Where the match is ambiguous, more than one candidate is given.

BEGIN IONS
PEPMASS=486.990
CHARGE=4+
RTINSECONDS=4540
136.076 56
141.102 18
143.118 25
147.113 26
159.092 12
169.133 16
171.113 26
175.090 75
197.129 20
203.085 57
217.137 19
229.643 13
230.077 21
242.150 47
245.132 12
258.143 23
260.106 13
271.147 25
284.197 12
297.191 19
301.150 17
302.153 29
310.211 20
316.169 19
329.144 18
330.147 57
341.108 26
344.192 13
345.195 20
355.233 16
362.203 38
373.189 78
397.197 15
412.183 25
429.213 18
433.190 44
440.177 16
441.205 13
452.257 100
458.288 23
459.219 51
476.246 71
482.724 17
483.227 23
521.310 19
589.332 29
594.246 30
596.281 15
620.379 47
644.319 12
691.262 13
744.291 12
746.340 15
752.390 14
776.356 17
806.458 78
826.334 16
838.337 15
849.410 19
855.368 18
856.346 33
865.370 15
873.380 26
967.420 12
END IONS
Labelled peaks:
* 147.113 = y1 +K
* 362.203 = y3 +SQ
* 476.246 = y4 +N
* 589.332 = y5 +I
* 752.390 = y6 +Y
* 203.085 = b2 +AM
* 316.169 = b3 +L
* 373.189 = b4 +G
* 258.143 = y2-NH3
* 344.192 = y3-H2O
* 459.219 = y4-NH3
* 849.410 = y7-NH3
* 175.090 = a2
* 345.195 = a4
* 284.197 = int(LGI)
* 302.153 = int(MLG)
* 136.076 = immonium Y
Matches:
#1 AMLGIQGGDVLNYINSQK, carrying an aluminium ion in place of three protons (+23.958 Da) at an undetermined site (confidence 40%)

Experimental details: The biological source of the sample is Segatella baroniae B14. Experimental condition: strain: B14; material: cells; medium: M2-B. The enzyme used for digestion was trypsin. Instrument and fragmentation method: Q Exactive HF, HCD.